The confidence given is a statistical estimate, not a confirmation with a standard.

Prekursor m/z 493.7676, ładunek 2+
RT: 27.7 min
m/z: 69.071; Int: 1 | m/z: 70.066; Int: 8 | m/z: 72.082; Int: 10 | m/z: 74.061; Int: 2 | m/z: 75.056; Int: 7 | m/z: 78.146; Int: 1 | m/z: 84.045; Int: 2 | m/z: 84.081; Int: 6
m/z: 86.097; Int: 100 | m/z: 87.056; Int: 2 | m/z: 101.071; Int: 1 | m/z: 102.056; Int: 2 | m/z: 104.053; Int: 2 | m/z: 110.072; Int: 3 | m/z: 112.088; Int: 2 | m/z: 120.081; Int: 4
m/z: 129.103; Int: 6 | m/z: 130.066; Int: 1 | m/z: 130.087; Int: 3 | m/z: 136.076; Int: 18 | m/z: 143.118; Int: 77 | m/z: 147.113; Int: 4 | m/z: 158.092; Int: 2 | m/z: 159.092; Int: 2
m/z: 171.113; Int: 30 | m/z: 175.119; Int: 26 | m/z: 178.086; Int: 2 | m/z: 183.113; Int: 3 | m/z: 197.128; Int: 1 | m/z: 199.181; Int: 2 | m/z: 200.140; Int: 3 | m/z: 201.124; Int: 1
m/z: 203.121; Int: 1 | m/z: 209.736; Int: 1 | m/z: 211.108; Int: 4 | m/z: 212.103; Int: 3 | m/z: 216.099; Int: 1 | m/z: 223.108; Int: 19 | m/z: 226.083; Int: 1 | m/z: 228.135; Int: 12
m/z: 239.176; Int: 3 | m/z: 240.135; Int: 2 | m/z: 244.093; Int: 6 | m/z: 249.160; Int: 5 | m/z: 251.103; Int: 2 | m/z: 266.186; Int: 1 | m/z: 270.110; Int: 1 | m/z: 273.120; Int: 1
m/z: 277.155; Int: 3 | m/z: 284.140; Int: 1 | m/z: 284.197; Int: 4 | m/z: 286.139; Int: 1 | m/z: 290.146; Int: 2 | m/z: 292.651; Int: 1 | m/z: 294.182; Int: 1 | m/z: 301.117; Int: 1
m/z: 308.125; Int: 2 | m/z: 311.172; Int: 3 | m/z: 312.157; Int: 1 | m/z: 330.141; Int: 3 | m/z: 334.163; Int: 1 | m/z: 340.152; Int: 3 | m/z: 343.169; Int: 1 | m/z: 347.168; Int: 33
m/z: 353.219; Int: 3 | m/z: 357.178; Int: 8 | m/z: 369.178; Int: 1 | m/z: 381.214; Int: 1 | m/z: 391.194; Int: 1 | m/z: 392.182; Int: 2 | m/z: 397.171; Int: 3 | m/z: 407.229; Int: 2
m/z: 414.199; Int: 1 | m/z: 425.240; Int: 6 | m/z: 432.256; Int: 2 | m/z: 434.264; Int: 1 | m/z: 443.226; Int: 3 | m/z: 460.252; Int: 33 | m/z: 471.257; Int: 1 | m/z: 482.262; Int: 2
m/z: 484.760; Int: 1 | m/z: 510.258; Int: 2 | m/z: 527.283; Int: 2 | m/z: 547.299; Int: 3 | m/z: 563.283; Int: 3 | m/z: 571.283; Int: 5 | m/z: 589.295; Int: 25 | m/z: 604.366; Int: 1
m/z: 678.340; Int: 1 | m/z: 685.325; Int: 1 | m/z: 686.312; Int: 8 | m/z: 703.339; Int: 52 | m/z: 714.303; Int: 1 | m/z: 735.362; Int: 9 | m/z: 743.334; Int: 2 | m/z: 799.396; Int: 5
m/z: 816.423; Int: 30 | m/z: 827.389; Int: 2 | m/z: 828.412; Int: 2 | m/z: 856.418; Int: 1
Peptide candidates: {"GILNEIGDR": "confident"}
PTMs: none
Monoisotopic mass: 985.5193 Da
Bond coverage: 7 of 8
Measured neutral mass: 985.521 Da
What each peak is: 84.045 = E-H2O immonium; 86.097 = L/I immonium; 87.056 = N immonium; 102.056 = E immonium; 112.088 = R-NH3 immonium; 143.118 = a(2); 158.092 = y(1)-NH3; 171.113 = b(2); 175.119 = y(1); 200.140 = LN-CO internal; 216.099 = NE-CO internal; 226.083 = NE-H2O internal; 228.135 = LN internal; 244.093 = NE internal; 266.186 = b(3)-H2O; 273.120 = y(2)-NH3; 284.197 = b(3); 286.139 = IGD internal; 290.146 = y(2); 330.141 = y(3)-NH3; 343.169 = y(6)-H2O^2; 347.168 = y(3); 357.178 = LNE internal; 381.214 = b(4)-NH3; 414.199 = NEIG internal; 443.226 = y(4)-NH3; 460.252 = y(4); 484.760 = precursor-H2O^2; 510.258 = b(5)-NH3; 527.283 = b(5); 571.283 = y(5)-H2O; 589.295 = y(5); 685.325 = y(6)-H2O; 686.312 = y(6)-NH3; 703.339 = y(6); 799.396 = y(7)-NH3; 816.423 = y(7)

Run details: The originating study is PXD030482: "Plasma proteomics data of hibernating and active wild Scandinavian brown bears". The sample under study is from Ursus arctos arctos. Recorded for this sample: material: blood plasma (EDTA); extract: 50K MWCO filter permeate. The protein sample was treated with trypsin for digestion. Tandem mass spectra were obtained on Q Exactive HF by means of HCD fragmentation.